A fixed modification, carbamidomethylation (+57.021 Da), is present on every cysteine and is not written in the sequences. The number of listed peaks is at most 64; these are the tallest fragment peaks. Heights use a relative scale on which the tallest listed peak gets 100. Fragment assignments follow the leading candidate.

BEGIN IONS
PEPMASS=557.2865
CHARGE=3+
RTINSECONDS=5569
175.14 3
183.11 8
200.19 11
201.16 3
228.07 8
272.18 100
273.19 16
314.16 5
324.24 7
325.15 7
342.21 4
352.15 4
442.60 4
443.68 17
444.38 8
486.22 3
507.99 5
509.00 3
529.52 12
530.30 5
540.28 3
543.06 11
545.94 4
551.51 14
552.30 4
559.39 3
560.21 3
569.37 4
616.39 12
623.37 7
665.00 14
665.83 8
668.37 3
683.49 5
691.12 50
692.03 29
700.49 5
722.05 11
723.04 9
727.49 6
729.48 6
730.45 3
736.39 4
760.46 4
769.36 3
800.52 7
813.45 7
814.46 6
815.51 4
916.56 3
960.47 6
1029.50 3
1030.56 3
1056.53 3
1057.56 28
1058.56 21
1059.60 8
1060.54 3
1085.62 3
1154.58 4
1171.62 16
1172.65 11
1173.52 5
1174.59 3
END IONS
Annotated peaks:
175.14	y1
272.18	y2
486.22	y4
623.37	y5
736.39	y6
543.06	y9++
616.39	y10++
665.00	y11++
443.68	y11+++
722.05	y12++
228.07	b2
342.21	b3
324.24	b3-H2O
769.36	b7-H2O
1029.50	b9-H2O
691.12	b12-H2O++
200.19	a2
314.16	a3
551.51	prec-H2O+++
Call: QVNPFSNFLHVDPR - firm, 99%
Modified residues: none | Molecular formula: C76H112N22O21 | Monoisotopic mass: 1668.8372 Da | Mass error: +0.3 ppm | Matched intensity: 48% | Bond coverage: 9 of 13 | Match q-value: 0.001 | Source protein: Lamina-associated polypeptide 2, isoforms beta/gamma (TMPO, P42167) | Location: 438-451 | Specificity: one end was not made by the enzyme

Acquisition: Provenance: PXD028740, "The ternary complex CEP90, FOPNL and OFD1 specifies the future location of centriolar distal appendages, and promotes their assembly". Source organism: Homo sapiens. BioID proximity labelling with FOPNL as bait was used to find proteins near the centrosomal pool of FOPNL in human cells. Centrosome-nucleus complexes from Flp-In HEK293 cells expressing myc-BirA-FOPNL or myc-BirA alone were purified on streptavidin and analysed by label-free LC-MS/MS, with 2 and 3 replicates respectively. Recorded for this sample: strain: HEK293 Flp-In T-REx; material: centrosome-nucleus complexes; extract: streptavidin pull-down (BioID). Enzymatic digestion was performed using trypsin. Setup: Orbitrap Fusion, CID. Fragment m/z values are accurate only to about 0.5.